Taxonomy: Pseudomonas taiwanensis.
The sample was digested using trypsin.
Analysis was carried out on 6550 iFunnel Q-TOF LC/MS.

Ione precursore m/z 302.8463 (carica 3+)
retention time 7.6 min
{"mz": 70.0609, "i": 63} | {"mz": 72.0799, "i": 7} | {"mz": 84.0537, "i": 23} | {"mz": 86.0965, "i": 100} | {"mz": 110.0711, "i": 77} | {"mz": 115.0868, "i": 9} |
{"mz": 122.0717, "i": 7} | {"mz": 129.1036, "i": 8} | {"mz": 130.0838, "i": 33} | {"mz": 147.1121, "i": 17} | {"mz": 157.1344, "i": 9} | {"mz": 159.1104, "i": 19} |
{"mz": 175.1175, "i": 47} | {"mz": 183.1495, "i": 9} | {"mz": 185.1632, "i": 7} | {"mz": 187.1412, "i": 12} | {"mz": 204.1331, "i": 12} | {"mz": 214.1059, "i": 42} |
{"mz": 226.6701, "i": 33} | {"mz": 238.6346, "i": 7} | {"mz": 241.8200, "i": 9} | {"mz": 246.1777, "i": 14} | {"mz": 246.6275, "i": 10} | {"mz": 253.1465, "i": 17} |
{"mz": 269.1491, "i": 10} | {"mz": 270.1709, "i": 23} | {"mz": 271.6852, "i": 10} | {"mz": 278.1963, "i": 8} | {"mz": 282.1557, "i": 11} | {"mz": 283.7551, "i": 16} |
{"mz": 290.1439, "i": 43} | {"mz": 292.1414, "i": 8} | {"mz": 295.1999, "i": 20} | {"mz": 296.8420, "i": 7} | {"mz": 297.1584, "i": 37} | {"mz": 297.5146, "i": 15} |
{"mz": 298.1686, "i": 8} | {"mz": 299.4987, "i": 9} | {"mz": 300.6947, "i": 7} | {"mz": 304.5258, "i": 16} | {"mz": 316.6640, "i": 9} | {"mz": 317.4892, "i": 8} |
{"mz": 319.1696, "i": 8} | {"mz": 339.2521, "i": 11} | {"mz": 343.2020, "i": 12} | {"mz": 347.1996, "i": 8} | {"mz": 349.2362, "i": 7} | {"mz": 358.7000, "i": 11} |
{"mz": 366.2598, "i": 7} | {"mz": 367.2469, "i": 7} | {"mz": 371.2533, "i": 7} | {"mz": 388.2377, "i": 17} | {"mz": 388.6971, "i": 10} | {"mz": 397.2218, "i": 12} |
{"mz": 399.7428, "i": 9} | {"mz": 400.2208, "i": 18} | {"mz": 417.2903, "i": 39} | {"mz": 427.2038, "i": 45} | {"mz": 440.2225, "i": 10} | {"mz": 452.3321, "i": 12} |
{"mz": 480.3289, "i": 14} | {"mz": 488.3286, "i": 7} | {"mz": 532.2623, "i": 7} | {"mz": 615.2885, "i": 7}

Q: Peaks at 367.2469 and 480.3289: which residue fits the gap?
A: The gap equals 113.0820 and corresponds to leucine or isoleucine (L/I), which has a residue mass of 113.0841.

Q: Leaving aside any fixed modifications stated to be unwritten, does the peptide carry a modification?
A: The answer is no.

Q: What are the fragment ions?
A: y1 at 175.1175 | y2 at 290.1439 | y3 at 427.2038 | y3++ at 214.1059 | y5++ at 319.1696 | y6++ at 397.2218 | b3 at 367.2469 | b4 at 480.3289 | b3-H2O at 349.2362 | a3 at 339.2521 | a4 at 452.3321 | precursor-H2O+++ at 296.8420 | Imm-L/I at 86.0965 | Imm-H at 110.0711

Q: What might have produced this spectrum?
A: LRPLHDR
Assignment confidence: very high, 99%

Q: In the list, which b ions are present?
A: b3 and b4.

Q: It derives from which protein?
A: Co-chaperonin GroES (groES, A0ABR6V8Q7), residues 3 to 9.

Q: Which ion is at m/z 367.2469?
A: At m/z 367.2469 the ion is b3, which denotes the first 3 residues (LRP), charge 1+.